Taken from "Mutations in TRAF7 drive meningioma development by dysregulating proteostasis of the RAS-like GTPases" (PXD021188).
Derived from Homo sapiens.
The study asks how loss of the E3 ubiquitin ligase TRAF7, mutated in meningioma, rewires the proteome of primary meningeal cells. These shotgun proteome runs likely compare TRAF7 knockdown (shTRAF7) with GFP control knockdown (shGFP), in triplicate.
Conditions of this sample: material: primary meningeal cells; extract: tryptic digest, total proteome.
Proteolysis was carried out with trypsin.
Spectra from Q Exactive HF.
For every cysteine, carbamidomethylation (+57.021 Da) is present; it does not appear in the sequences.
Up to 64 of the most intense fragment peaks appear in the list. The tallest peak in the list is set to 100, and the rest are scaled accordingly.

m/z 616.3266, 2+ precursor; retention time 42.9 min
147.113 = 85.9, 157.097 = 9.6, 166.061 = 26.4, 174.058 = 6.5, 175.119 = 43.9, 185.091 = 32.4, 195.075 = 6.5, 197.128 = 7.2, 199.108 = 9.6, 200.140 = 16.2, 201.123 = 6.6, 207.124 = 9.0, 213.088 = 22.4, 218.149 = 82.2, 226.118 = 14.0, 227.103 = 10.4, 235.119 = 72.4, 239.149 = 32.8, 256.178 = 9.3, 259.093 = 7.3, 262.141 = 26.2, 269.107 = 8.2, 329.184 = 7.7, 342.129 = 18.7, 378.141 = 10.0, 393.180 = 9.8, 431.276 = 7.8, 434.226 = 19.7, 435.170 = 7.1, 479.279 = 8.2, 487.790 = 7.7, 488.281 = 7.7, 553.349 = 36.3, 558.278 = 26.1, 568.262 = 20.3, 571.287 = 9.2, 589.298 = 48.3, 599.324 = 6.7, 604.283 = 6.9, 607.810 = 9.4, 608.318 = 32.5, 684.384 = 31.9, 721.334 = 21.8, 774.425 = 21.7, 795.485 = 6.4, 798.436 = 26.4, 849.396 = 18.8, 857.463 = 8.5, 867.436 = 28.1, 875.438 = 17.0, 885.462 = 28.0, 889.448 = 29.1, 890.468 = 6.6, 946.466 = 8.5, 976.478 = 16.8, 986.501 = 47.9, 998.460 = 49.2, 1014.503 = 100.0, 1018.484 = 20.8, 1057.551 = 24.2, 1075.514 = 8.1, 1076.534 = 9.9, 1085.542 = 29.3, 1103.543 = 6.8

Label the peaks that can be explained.
y1 = 147.11, int. PV = 197.13, int. TP = 199.11, y2-H2O = 200.14, y2-NH3 = 201.12, y2 = 218.15, b2-NH3 = 239.15, b2 = 256.18, y3-H2O = 329.18, y4 = 434.23, b5 = 553.35, y10-NH3 2+ = 558.28, precursor-NH3 2+ = 607.81, b6 = 684.38, b7 = 798.44, a8 = 857.46, y8 = 875.44, b8 = 885.46, y9 = 976.48, b9 = 1014.50, a10 = 1057.55, b10 = 1085.54

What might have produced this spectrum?
VRTPVMNSEAK
Conf.: confident, 99%

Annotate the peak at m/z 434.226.
It is y4 at m/z 434.226: the last 4 residues (SEAK), charge 1+.

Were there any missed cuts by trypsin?
Number missed: 1, directly after R2.